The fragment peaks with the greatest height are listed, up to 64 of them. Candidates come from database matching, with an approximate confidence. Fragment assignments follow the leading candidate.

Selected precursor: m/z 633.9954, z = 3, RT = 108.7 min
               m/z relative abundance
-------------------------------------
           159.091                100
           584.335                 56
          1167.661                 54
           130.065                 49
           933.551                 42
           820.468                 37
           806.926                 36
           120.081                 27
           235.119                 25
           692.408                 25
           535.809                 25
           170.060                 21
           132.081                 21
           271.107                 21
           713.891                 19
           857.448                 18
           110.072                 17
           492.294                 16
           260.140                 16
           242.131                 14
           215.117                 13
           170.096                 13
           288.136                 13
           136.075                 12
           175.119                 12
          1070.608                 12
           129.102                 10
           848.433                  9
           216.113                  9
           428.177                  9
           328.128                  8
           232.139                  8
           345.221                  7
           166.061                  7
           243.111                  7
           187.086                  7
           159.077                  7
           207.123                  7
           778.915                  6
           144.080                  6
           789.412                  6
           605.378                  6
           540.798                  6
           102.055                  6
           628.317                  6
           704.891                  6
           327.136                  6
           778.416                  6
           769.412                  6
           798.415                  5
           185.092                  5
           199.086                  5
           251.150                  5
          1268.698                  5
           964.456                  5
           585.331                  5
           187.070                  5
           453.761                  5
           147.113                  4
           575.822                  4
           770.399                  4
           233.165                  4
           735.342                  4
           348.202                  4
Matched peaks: 175.12: y1 +R, 232.14: y2 +G, 345.22: y3 +L, 492.29: y4 +F, 605.38: y5 +I, 692.41: y6 +S, 820.47: y7 +Q, 933.55: y8 +L, 1070.61: y9 +H, 535.81: y9^2, 1167.66: y10 +P, 584.34: y10^2, 1268.70: y11 +T, 713.89: y13^2 +GT, 778.42: y14^2 +E, 806.93: y15^2 +G, 857.45: y16^2 +T, 288.14: b2 +WT, 215.12: y2-NH3, 575.82: y10-NH3^2, 704.89: y13-H2O^2, 769.41: y14-H2O^2, 798.42: y15-NH3^2, 848.43: y16-H2O^2, 260.14: a2, 628.32: precursor-NH3^3, 159.08: internal TG, 187.07: internal GE, 207.12: internal PH-CO, 235.12: internal PH, 251.15: internal HL, 348.20: internal PHL, 102.06: immonium E, 110.07: immonium H, 120.08: immonium F, 159.09: immonium W, 778.92: y14^2 M+1
Candidate peptides: {"WTGEGTTPHLQSIFLGR": 0.99}
PTMs: none; Error: +0.2 ppm; Intensity explained: 71%; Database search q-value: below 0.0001; Taxon: Mus musculus; Neutral mass: 1898.964 Da; Residues the ladder does not order: G5-T6

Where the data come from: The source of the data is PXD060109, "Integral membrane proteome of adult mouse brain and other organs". The sample derives from Mus musculus. Recorded for this sample: genotype: wild type; material: spleen; extract: integral membrane fraction (carbonate-extracted); time: adult. The proteins were cleaved with trypsin.